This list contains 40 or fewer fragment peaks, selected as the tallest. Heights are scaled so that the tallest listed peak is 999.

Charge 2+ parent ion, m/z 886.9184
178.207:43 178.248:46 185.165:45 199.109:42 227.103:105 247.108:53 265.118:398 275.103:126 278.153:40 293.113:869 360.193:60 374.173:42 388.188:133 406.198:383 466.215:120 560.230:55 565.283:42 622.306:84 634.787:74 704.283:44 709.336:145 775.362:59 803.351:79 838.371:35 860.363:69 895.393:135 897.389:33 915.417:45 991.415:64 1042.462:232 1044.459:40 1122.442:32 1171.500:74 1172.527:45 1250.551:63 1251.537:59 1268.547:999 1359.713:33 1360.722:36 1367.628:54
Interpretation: EYLVPEFGESGVGMMK
Confidence in the match: very strong, 99%
Calculated monoisotopic mass: 1771.8161 Da | Explained intensity: 83% | Backbone bonds with an ion: 12 of 15 | From protein: Uncharacterized protein (I4F81_003334, A0ACC3BRW8) | Protein positions: 1038-1053 | Precursor neutral mass: 1771.822 Da
Identified fragments: 278.153 (y2); 466.215 (y4); 565.283 (y5); 622.306 (y6); 709.336 (y7); 838.371 (y8); 895.393 (y9); 1042.462 (y10); 1171.500 (y11); 1268.547 (y12); 634.787 (y12²⁺); 1367.628 (y13); 293.113 (b2); 406.198 (b3); 1250.551 (y12-H2O); 1251.537 (y12-NH3); 275.103 (b2-H2O); 388.188 (b3-H2O); 265.118 (a2); 199.109 (internal PE-CO); 227.103 (internal PE); 374.173 (internal PEF)

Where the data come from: The specimen is from Pyropia haitanensis. Sample details: material: thalli; treatment: hydrated (control). Cleaved with trypsin. Instrument used: Orbitrap Fusion Lumos. Fragmentation used: HCD.